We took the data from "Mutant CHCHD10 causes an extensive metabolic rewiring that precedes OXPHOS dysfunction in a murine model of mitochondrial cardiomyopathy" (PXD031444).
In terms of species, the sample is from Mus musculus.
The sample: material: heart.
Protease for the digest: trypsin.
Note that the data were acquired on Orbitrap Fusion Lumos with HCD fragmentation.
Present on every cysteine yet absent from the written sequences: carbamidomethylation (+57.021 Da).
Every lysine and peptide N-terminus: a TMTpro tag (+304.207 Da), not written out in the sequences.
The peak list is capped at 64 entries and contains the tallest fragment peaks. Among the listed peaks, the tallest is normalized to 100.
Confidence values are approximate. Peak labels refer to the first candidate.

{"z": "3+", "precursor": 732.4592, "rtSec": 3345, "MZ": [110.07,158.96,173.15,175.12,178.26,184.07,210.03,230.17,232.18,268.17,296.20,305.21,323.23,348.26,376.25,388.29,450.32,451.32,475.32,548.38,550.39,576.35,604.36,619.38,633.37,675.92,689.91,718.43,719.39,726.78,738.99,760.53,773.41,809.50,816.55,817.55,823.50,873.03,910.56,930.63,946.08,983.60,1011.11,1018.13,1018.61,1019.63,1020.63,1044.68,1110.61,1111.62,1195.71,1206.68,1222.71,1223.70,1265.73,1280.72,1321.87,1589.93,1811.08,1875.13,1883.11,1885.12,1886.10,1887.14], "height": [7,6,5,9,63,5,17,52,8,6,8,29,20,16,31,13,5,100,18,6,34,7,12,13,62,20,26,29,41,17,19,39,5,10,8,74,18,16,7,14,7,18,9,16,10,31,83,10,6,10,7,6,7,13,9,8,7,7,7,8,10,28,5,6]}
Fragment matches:
y1 +K 451.32
y2 +V 550.39
y4 +PL 760.53
y5 +G 817.55
y6 +I 930.63
y7 +N 1044.68
y8++ +K 738.99
y11++ +VED 910.56
b1 +A 376.25
b2 +V 475.32
b3 +E 604.36
b4 +D 719.39
b5++ +K 576.35
b6 +N 1265.73
b6++ 633.37
b7++ +I 689.91
b8++ +G 718.43
b10++ +PL 823.50
b11++ +V 873.03
a1 348.26
p-NH3+++ 726.78
internal IGP 268.17
whole tag 305.21
Possible sequences:
  AVEDKNIGPLVK, secure
Modified residues: only the fixed ones
Theoretical neutral mass: 2194.3507 Da
Error: +2.3 ppm
Share of listed intensity explained: 52%
Cleavages seen: 10 of 11
Protein's organism: Mus musculus
Precursor neutral mass: 2194.356 Da